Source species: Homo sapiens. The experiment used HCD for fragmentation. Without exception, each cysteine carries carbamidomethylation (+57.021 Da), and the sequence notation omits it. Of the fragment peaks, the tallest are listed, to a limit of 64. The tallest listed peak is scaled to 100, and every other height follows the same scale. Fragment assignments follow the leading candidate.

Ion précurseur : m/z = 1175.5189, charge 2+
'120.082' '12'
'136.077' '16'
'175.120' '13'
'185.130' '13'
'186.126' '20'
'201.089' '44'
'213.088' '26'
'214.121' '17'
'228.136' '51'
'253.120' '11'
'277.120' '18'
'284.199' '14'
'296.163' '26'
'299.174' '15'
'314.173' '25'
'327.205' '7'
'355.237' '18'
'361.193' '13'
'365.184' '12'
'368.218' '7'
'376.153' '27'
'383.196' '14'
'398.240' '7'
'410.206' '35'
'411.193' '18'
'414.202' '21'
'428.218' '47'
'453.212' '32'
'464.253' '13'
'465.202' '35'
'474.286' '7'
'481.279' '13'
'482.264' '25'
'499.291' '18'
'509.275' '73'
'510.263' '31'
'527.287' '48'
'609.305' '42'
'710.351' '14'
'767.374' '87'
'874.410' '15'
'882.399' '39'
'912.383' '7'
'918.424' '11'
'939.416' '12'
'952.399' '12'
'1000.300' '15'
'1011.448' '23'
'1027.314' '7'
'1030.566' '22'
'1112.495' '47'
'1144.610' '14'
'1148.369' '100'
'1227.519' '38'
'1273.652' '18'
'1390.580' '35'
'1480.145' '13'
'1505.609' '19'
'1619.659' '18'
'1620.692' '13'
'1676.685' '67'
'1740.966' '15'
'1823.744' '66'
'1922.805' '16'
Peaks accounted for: y3+ at 453.212 | y5+ at 609.305 | y6+ at 710.351 | y7+ at 767.374 | y8+ at 882.399 | y9+ at 1011.448 | y10+ at 1112.495 | y11+ at 1227.519 | y12+ at 1390.580 | y13+ at 1505.609 | y14+ at 1619.659 | y15+ at 1676.685 | y16+ at 1823.744 | y16++ at 912.383 | y17+ at 1922.805 | b2+ at 201.089 | b3+ at 314.173 | b4+ at 428.218 | b5+ at 527.287 | b3-H2O+ at 296.163 | b4-H2O+ at 410.206 | b4-NH3+ at 411.193 | b5-H2O+ at 509.275 | b5-NH3+ at 510.263 | a5+ at 499.291 | int(AL) at 185.130 | int(NV-CO) at 186.126 | int(NV) at 214.121 | int(LN) at 228.136 | int(ALN) at 299.174 | int(LNV) at 327.205 | int(NVF) at 361.193 | int(ALNV) at 398.240 | imm. F at 120.082 | imm. Y at 136.077
Shortlist:
#1 EALNVFGNDYDTEDGTGVRDY (prob. 99%)
Mods: none | Elemental formula: C100H144N26O40 | Calculated monoisotopic mass: 2349.0033 Da | Backbone bonds with an ion: 16 of 20 | Protein match: UDP-glucose 4-epimerase (GALE, Q14376) | Location: 221-241 | Precursor neutral mass: 2349.023 Da | Order not fixed by the main ion series: E1-A2, G17-V18, R19-Y21